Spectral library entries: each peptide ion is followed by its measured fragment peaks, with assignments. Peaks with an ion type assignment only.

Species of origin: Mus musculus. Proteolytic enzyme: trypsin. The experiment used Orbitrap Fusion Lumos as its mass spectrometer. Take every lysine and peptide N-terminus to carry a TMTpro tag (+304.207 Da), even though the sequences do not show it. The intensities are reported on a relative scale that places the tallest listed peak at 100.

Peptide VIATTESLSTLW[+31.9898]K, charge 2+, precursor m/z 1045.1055
305.21 38 cleaved tag
376.29 40 a1
404.28 100 b1
451.32 43 y1
517.37 40 b2
588.40 29 b3
652.36 13 y2-NH3
669.39 19 y2
689.45 16 b4
772.48 5 b5-H2O
782.47 12 y3
790.50 5 b5
883.52 9 y4
919.54 10 b6
970.55 25 y5
988.56 6 b7-H2O
1006.57 9 b7
1036.60 8 parent-NH3 2+
1101.64 8 b8-H2O
1119.66 5 b8
1170.66 9 y7
1206.69 6 b9
1299.71 4 y8
1400.76 7 y9
1501.80 4 y10
1555.82 5 y11-NH3
Confidence in the match: 0.90